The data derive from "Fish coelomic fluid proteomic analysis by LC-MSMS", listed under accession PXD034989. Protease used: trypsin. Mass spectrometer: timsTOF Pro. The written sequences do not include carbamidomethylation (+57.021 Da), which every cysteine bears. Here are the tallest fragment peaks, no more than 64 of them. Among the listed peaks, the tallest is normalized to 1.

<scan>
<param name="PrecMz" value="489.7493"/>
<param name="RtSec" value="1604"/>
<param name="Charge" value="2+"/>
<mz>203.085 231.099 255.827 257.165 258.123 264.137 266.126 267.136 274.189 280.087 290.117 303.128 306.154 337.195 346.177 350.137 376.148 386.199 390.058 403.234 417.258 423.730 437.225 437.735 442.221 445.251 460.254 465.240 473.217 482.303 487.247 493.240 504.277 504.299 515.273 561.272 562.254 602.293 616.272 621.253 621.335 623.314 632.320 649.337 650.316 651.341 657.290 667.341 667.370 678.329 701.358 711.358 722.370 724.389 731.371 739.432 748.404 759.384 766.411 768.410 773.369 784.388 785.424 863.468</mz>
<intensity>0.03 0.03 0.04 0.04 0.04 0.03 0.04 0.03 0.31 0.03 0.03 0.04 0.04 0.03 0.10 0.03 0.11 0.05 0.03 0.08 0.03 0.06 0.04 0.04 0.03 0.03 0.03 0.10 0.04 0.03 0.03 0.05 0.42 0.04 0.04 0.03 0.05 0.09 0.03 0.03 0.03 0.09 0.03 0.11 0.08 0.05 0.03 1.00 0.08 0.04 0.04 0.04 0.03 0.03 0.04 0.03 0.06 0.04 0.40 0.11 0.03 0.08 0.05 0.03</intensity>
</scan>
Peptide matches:
1. DPVYTEVR [almost certain, 99%]
Modifications: none
Formula: C43H67N11O15
Intensity explained: 54%
Bonds covered: 6 of 7
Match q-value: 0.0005
Measured neutral mass: 977.484 Da
Ion assignments: y5 = 667.341, y4 = 504.277, y6 = 766.411, y2 = 274.189, y5-H2O = 649.337, y5-NH3 = 650.316, y3 = 403.234, y6-H2O = 748.404, y3-NH3 = 386.199, y2-NH3 = 257.165, int(TE) = 231.099, y7 = 863.468, y4-NH3 = 487.247